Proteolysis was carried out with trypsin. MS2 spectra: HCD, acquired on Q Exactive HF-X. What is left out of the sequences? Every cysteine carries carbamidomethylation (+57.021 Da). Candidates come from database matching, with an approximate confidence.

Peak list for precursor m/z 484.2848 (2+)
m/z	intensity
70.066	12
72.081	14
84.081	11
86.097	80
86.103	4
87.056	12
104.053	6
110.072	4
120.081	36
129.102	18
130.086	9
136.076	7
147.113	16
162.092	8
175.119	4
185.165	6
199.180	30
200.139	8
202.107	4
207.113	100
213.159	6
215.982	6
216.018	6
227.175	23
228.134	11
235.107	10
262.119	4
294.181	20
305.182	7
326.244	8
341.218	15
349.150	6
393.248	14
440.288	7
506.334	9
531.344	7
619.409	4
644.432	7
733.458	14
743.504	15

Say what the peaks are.
imm V at 72.081 | imm K-NH3 at 84.081 | imm L/I at 86.097 | imm N at 87.056 | imm F at 120.081 | y1-H2O at 129.102 | y1-NH3 at 130.086 | y1 at 147.113 | int(IV-CO) at 185.165 | int(II-CO) at 199.180 | int(NI-CO) at 200.139 | a2 at 207.113 | int(IV) at 213.159 | int(II) at 227.175 | int(NI) at 228.134 | b2 at 235.107 | int(FN) at 262.119 | y2 at 294.181 | int(IIV) at 326.244 | int(NII) at 341.218 | b3 at 349.150 | y3 at 393.248 | int(NIIV) at 440.288 | y4 at 506.334 | y6 at 733.458

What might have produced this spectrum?
SFNIIVFK - 0.99

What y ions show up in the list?
y1, y2, y3, y4 and y6.